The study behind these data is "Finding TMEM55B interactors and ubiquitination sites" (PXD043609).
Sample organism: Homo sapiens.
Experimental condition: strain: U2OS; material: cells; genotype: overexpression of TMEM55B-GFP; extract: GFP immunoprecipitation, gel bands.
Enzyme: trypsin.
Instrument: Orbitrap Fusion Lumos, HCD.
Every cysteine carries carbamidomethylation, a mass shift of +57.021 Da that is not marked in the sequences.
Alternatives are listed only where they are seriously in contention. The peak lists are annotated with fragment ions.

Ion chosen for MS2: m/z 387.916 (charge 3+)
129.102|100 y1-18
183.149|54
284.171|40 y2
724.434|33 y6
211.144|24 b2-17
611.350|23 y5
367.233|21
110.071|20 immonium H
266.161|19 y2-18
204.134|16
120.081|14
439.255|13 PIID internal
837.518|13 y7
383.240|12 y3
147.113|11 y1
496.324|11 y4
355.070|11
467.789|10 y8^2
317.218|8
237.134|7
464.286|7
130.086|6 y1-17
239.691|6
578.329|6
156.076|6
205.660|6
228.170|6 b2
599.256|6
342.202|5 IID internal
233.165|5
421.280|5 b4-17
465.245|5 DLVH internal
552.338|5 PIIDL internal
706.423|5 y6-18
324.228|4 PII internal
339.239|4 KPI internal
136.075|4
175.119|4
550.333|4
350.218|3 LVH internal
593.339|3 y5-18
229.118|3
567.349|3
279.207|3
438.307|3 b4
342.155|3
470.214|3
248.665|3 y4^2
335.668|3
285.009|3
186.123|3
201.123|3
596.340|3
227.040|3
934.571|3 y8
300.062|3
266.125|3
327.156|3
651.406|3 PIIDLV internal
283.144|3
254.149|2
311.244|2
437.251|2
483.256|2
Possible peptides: {"VKPIIDLVHK": 0.99}
Calculated monoisotopic mass: 1160.7281 Da; Matched intensity: 62%; Backbone bonds with an ion: 8 of 9; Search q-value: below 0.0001; Organism: Homo sapiens; Residues whose order the peaks leave open: V1-K2